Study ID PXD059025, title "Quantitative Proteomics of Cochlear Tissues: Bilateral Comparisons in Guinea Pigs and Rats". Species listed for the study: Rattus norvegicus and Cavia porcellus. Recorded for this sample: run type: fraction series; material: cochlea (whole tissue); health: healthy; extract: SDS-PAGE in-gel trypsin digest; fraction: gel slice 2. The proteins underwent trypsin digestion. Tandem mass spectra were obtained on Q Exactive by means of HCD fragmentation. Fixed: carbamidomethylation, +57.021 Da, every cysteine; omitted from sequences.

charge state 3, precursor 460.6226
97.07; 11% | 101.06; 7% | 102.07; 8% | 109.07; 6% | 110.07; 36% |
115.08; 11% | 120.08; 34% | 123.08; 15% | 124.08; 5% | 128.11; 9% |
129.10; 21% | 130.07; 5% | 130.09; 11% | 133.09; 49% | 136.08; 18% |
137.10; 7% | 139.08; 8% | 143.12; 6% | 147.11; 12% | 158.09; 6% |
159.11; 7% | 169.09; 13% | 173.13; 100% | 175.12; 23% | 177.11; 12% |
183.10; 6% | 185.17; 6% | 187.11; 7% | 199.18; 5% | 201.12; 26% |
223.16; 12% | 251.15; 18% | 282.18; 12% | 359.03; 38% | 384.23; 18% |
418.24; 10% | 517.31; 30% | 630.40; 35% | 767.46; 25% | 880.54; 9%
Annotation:
y1 +R 175.12
y4 +TAA 418.24
y5 +V 517.31
y6 +L 630.40
y7 +H 767.46
y7^2 384.23
y8 +I 880.54
b2 +SI 201.12
y1-NH3 158.09
a2 173.13
int SV-CO 159.11
int SV 187.11
int IH-CO 223.16
int IH 251.15
imm H 110.07
Matches:
  SIISVIHLVTAAR (firm)
PTMs: none
Calculated monoisotopic mass: 1378.8296 Da
Intensity explained: 52%
Protein: CDP-diacylglycerol--inositol 3-phosphatidyltransferase (Cdipt, P70500)
Organism: Rattus norvegicus
Measured neutral mass: 1378.846 Da
Order not fixed by the main ion series: S1-I2, I3-V5, T10-A12